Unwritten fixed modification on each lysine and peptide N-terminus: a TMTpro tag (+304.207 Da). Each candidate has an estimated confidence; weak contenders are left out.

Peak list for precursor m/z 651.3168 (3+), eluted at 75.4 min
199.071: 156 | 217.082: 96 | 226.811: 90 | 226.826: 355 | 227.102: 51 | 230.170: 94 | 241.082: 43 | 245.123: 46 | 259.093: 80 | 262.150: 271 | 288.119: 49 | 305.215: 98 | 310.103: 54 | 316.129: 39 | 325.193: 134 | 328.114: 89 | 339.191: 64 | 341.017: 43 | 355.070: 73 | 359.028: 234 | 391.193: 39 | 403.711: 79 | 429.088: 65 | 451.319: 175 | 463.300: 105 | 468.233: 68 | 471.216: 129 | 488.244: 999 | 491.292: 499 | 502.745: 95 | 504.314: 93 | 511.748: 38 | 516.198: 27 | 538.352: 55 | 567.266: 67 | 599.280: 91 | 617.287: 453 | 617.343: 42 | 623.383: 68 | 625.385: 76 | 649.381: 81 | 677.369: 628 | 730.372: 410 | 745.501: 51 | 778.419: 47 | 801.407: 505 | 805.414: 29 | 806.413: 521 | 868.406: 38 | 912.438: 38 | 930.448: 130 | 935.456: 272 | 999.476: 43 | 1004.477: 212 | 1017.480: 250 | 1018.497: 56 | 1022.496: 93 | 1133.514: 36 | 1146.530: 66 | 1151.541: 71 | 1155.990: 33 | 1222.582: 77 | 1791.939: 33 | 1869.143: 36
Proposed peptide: WWEESEALEPESR
Confidence in the match: high, 99%
Molecular formula: C81[13C]7H127N19[15N]2O29; Theoretical neutral mass: 1950.9284 Da; Mass error: +0.1 ppm; Explained intensity: 72%; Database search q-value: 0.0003; Measured neutral mass: 1950.929 Da; Order not shown by the fragments: S12-R13
Fragment annotation:
199.071: 156 int(ES-H2O) | 217.082: 96 int(ES) | 226.811: 90 n/a | 226.826: 355 n/a | 227.102: 51 int(EP) | 230.170: 94 n/a | 241.082: 43 int(EE-H2O) | 245.123: 46 y2-NH3 | 259.093: 80 int(EE) | 262.150: 271 y2 | 288.119: 49 int(SEA) | 305.215: 98 cleaved tag | 310.103: 54 n/a | 316.129: 39 int(WE) | 325.193: 134 n/a | 328.114: 89 n/a | 339.191: 64 n/a | 341.017: 43 n/a | 355.070: 73 n/a | 359.028: 234 n/a | 391.193: 39 y3 | 403.711: 79 n/a | 429.088: 65 n/a | 451.319: 175 n/a | 463.300: 105 a1 | 468.233: 68 n/a | 471.216: 129 y4-NH3 | 488.244: 999 y4 | 491.292: 499 b1 | 502.745: 95 n/a | 504.314: 93 n/a | 511.748: 38 n/a | 516.198: 27 n/a | 538.352: 55 n/a | 567.266: 67 n/a | 599.280: 91 y5-H2O | 617.287: 453 y5 | 617.343: 42 n/a | 623.383: 68 n/a | 625.385: 76 n/a | 649.381: 81 a2 | 677.369: 628 b2 | 730.372: 410 y6 | 745.501: 51 n/a | 778.419: 47 a3 | 801.407: 505 y7 | 805.414: 29 n/a | 806.413: 521 b3 | 868.406: 38 n/a | 912.438: 38 y8-H2O | 930.448: 130 y8 | 935.456: 272 b4 | 999.476: 43 y9-H2O | 1004.477: 212 b5-H2O | 1017.480: 250 y9 | 1018.497: 56 n/a | 1022.496: 93 b5 | 1133.514: 36 b6-H2O | 1146.530: 66 y10 | 1151.541: 71 b6 | 1155.990: 33 n/a | 1222.582: 77 n/a | 1791.939: 33 n/a | 1869.143: 36 n/a

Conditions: Protease: trypsin. Measurements were performed with Orbitrap Fusion Lumos as the instrument.